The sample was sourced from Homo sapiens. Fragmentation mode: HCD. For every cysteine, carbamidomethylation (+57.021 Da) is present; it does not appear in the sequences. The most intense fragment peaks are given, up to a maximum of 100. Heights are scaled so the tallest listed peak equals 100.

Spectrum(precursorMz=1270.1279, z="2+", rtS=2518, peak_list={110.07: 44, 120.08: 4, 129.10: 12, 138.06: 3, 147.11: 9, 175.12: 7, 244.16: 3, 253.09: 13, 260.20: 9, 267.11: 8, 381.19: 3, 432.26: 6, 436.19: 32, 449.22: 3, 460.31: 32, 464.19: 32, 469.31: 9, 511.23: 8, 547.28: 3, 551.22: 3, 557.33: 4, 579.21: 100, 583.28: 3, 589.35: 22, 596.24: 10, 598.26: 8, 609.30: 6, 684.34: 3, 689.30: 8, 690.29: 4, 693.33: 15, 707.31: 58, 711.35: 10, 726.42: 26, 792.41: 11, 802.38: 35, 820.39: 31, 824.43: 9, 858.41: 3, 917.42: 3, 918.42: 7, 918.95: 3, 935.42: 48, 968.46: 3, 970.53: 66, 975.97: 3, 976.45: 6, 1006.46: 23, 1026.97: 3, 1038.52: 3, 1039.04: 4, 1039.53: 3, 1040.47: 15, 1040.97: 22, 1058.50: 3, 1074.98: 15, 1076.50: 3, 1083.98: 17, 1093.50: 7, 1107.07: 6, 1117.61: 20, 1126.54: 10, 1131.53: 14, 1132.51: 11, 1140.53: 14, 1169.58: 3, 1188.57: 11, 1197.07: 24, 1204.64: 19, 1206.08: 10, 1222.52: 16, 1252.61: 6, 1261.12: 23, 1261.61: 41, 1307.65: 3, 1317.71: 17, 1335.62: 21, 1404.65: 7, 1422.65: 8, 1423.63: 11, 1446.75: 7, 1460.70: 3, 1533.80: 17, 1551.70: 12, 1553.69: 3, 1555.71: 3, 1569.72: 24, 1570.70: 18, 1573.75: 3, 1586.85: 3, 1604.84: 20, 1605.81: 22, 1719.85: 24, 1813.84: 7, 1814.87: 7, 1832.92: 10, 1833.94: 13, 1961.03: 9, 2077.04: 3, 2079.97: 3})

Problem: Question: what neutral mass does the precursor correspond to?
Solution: From (m/z − 1.00728) × 2 we get 2538.241 Da.

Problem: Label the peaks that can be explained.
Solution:
- 147.11: y1
- 260.20: y2
- 460.31: y4
- 589.35: y5
- 726.42: y6
- 970.53: y8
- 1117.61: y9
- 1204.64: y10
- 1317.71: y11
- 1446.75: y12
- 1533.80: y13
- 1604.84: y14
- 1719.85: y15
- 1832.92: y16
- 1961.03: y17
- 1038.52: y18^2
- 1107.07: y19^2
- 464.19: b4
- 579.21: b5
- 707.31: b6
- 820.39: b7
- 935.42: b8
- 1006.46: b9
- 1093.50: b10
- 1222.52: b11
- 1335.62: b12
- 1422.65: b13
- 1569.72: b14
- 1813.84: b16
- 975.97: b17^2
- 2079.97: b18
- 1040.47: b18^2
- 1083.98: b19^2
- 1140.53: b20^2
- 1197.07: b21^2
- 129.10: y1-H2O
- 1206.08: y21-NH3^2
- 689.30: b6-H2O
- 690.29: b6-NH3
- 802.38: b7-H2O
- 917.42: b8-H2O
- 1404.65: b13-H2O
- 1551.70: b14-H2O
- 1074.98: b19-H2O^2
- 1131.53: b20-H2O^2
- 1188.57: b21-NH3^2
- 436.19: a4
- 551.22: a5
- 1261.12: precursor-H2O^2
- 1261.61: precursor-NH3^2
- 253.09: int(HD)
- 267.11: int(HE)
- 381.19: int(HDK)
- 511.23: int(PFHE)
- 598.26: int(PFHES)
- 711.35: int(PFHESI)
- 110.07: imm H
- 120.08: imm F
- 1040.97: b18^2 M+1
- 1833.94: y16 M+1

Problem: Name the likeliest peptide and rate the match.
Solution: [-17.0265]-QSQHDKIDASELSFPFHESILK [firm, 99%]

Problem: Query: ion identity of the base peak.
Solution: The signal at m/z 579.21 is annotated b5: the first 5 residues (QSQHD), charge 1+.

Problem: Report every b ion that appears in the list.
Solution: b4, b5, b6, b7, b8, b9, b10, b11, b12, b13, b14, b16, b17, b18, b19, b20 and b21.